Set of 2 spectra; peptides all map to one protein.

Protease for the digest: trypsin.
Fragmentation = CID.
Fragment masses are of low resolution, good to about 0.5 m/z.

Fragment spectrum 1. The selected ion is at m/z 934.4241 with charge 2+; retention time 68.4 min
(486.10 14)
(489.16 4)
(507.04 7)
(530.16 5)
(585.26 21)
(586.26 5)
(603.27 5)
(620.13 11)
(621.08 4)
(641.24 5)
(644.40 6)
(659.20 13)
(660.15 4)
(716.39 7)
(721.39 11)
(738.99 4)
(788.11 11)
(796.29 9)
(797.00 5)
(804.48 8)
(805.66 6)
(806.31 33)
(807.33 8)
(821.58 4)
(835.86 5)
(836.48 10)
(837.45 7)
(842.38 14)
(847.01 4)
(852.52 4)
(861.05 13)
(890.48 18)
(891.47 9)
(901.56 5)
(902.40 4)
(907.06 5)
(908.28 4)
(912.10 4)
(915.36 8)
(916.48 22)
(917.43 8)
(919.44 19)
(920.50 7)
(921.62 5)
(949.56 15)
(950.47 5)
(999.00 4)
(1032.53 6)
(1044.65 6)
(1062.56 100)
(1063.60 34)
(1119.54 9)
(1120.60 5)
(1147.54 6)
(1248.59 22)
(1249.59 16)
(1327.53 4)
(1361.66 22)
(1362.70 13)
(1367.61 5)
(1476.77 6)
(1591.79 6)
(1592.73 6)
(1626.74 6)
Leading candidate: IKGSDGYDLIGEIDDEE, probability 99%
Matched peaks:
(486.10 14) none
(489.16 4) y4-H2O
(507.04 7) y4
(530.16 5) none
(585.26 21) none
(586.26 5) none
(603.27 5) y5-NH3
(620.13 11) y5
(621.08 4) y5 M+1
(641.24 5) none
(644.40 6) none
(659.20 13) none
(660.15 4) none
(716.39 7) none
(721.39 11) b7
(738.99 4) none
(788.11 11) none
(796.29 9) b15++
(797.00 5) none
(804.48 8) none
(805.66 6) none
(806.31 33) y7
(807.33 8) y7 M+1
(821.58 4) none
(835.86 5) none
(836.48 10) b8
(837.45 7) b8 M+1
(842.38 14) none
(847.01 4) none
(852.52 4) none
(861.05 13) b16++
(890.48 18) none
(891.47 9) none
(901.56 5) none
(902.40 4) none
(907.06 5) none
(908.28 4) none
(912.10 4) none
(915.36 8) none
(916.48 22) none
(917.43 8) none
(919.44 19) y8
(920.50 7) y8 M+1
(921.62 5) none
(949.56 15) b9
(950.47 5) b9 M+1
(999.00 4) none
(1032.53 6) y9
(1044.65 6) b10-H2O
(1062.56 100) b10
(1063.60 34) b10 M+1
(1119.54 9) b11
(1120.60 5) b11 M+1
(1147.54 6) y10
(1248.59 22) b12
(1249.59 16) b12 M+1
(1327.53 4) none
(1361.66 22) b13
(1362.70 13) b13 M+1
(1367.61 5) y12
(1476.77 6) b14
(1591.79 6) b15
(1592.73 6) b15 M+1
(1626.74 6) y15

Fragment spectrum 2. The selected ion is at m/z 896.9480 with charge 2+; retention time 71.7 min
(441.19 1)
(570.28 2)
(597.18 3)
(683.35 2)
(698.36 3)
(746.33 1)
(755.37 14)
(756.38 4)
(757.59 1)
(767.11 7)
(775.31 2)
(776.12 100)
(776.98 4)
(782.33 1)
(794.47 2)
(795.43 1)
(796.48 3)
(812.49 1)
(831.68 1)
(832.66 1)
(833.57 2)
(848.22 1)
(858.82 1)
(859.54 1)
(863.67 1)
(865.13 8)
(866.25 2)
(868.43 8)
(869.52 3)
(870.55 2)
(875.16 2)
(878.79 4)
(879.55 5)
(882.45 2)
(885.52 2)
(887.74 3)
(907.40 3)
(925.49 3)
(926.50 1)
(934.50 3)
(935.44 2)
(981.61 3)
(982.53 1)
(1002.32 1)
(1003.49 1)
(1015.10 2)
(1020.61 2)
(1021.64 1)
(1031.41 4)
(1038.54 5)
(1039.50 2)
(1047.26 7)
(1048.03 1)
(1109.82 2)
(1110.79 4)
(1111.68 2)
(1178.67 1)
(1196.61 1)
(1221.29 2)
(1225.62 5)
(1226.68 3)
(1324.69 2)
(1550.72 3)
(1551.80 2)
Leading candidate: EIPEVDEIIGTTAYDK, probability 99%
Matched peaks:
(441.19 1) none
(570.28 2) none
(597.18 3) y5
(683.35 2) none
(698.36 3) y6
(746.33 1) none
(755.37 14) y7
(756.38 4) y7 M+1
(757.59 1) none
(767.11 7) none
(775.31 2) none
(776.12 100) y14++
(776.98 4) none
(782.33 1) none
(794.47 2) b7-H2O
(795.43 1) b7-H2O M+1
(796.48 3) none
(812.49 1) none
(831.68 1) none
(832.66 1) none
(833.57 2) none
(848.22 1) none
(858.82 1) none
(859.54 1) none
(863.67 1) none
(865.13 8) none
(866.25 2) none
(868.43 8) y8
(869.52 3) y8 M+1
(870.55 2) none
(875.16 2) none
(878.79 4) none
(879.55 5) none
(882.45 2) none
(885.52 2) none
(887.74 3) none
(907.40 3) b8-H2O
(925.49 3) b8
(926.50 1) b8 M+1
(934.50 3) none
(935.44 2) none
(981.61 3) y9
(982.53 1) y9 M+1
(1002.32 1) none
(1003.49 1) none
(1015.10 2) none
(1020.61 2) none
(1021.64 1) none
(1031.41 4) none
(1038.54 5) b9
(1039.50 2) b9 M+1
(1047.26 7) none
(1048.03 1) none
(1109.82 2) none
(1110.79 4) none
(1111.68 2) none
(1178.67 1) none
(1196.61 1) b11
(1221.29 2) none
(1225.62 5) y11
(1226.68 3) y11 M+1
(1324.69 2) y12
(1550.72 3) y14
(1551.80 2) y14 M+1

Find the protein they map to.
Ribosomal protein uS12 methylthiotransferase RimO (rimO, A0A1M5X3B0, Butyrivibrio fibrisolvens).

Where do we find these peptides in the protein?
EIPEVDEIIGTTAYDK (92-107), IKGSDGYDLIGEIDDEE (438-454).

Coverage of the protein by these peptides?
They cover 7% of the protein, 33 of its 454 residues.